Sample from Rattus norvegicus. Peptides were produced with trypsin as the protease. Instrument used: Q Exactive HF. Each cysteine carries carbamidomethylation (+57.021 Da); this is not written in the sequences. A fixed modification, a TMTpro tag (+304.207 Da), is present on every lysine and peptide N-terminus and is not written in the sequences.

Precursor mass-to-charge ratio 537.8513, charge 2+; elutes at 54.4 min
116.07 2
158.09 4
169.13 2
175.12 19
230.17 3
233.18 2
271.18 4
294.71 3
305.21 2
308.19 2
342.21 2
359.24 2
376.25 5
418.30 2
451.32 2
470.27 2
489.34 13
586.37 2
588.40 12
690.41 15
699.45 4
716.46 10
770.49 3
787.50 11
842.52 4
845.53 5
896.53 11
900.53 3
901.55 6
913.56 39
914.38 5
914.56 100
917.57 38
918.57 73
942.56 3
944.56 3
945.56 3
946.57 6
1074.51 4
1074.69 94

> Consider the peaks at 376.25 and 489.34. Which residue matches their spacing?
Subtraction gives 113.09, which matches the residue mass of leucine or isoleucine (L/I) (113.08).

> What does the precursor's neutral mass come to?
Subtract 1.00728 from the m/z and multiply the result by 2: 1073.688 Da.

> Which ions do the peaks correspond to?
y_1 +R 175.12
y_3 +AL 359.24
y_5 +VQ 586.37
y_6 +L 699.45
b_1 +A 376.25
b_2 +L 489.34
b_3 +V 588.40
b_4 +Q 716.46
b_5 +A 787.50
y_1-NH3 158.09
y_2-NH3 271.18
y_3-NH3 342.21
y_4-NH3 470.27
precursor 1074.69
cleaved tag 305.21

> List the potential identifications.
1. ALVQALR: high

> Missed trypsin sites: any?
Count: 0.

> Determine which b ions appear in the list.
b1, b2, b3, b4 and b5.

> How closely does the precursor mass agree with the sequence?
Calc. m/z 537.8514, error -0.1 ppm.

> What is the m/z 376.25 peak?
That peak, m/z 376.25, is b_1: the first residue (A), charge 1+.